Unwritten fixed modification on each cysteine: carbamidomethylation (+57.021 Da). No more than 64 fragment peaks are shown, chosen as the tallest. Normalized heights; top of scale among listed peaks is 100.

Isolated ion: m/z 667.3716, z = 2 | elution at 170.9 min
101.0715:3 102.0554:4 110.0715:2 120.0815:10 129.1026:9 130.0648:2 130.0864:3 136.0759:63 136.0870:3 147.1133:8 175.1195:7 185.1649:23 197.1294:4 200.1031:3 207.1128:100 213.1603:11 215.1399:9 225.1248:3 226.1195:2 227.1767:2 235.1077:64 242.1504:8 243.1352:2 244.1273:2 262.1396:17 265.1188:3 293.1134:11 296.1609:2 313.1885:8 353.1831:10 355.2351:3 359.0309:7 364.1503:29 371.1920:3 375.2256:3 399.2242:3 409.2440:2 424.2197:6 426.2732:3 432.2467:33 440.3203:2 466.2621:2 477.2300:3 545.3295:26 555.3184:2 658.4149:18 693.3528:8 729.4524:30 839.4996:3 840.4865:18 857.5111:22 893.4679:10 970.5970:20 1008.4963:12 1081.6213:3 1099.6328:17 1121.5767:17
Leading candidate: AYELQALLGLDK, probability 0.99
Mods: none; Molecular formula: C61H100N14O19; Matched intensity: 81%; Cleavages seen: 10 of 11; Protein match: AP-4 complex subunit epsilon (SHCRBa_103_C06_R_40, A0A059Q138); Location: 586-597
Annotation:
a2: 207.1128
b2: 235.1077
immonium Y: 136.0759
y4: 432.2467
y7: 729.4524
b3: 364.1503
y5: 545.3295
y8: 857.5111
y9: 970.5970
y6: 658.4149
y8-NH3: 840.4865
y10: 1099.6328
y2: 262.1396
internal-YE: 293.1134
internal-ELQ-H2O: 353.1831
internal-EL-CO: 215.1399
y1-H2O: 129.1026
internal-LQ: 242.1504
internal-LQA: 313.1885
y1: 147.1133
immonium E: 102.0554
y1-NH3: 130.0864
y10-H2O: 1081.6213
internal-YE-CO: 265.1188
b4: 477.2300
internal-ALLG: 355.2351
y8-H2O: 839.4996
immonium Q: 101.0715
internal-LGLD: 399.2242
internal-QA: 200.1031
internal-EL-H2O: 225.1248
internal-LQAL: 426.2732
y3: 375.2256
internal-ELQ: 371.1920
y2-H2O: 244.1273
internal-LL: 227.1767
internal-EL: 243.1352

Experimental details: Enzymatic digestion was performed using trypsin. Acquisition instrument: Q Exactive.